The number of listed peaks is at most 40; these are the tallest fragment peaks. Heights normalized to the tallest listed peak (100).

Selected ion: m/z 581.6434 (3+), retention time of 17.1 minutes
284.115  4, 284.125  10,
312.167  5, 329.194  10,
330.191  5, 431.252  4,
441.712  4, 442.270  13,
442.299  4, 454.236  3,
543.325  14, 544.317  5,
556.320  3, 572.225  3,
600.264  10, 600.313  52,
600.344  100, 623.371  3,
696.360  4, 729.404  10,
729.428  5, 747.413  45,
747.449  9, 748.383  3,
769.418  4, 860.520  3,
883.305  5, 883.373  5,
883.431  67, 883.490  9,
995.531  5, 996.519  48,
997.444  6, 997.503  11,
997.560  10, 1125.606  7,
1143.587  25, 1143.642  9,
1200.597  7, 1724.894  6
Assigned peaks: 284.125 -> PAD internal, 312.167 -> y3-NH3+, 329.194 -> y3+, 442.270 -> y4+, 543.325 -> y5+, 600.313 -> b5+, 600.344 -> y6+, 729.404 -> y7-H2O+, 747.413 -> y7+, 883.431 -> b8+, 996.519 -> b9+, 1125.606 -> y11-H2O+, 1143.587 -> b10+, 1200.597 -> b11+
Proposed peptide: KEWGVPADLFGTLPGR (prob. 90%)
PTMs: none
Formula: C81H123N21O22
Theoretical neutral mass: 1741.9152 Da
Error: -3.9 ppm
Bond coverage: 7 of 15
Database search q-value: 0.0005
Organism: Oryza sativa

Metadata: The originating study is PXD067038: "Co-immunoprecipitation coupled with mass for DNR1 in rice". Sample: Oryza sativa. Experimental condition: strain: Zhonghua 11; genotype: pAct::DNR1-Flag transgenic; treatment: anti-Flag co-immunoprecipitation of DNR1-Flag; extract: anti-Flag immunoprecipitate, gel band. Proteins were digested with trypsin. For these measurements the instrument was autoflex and fragmentation was done by CID.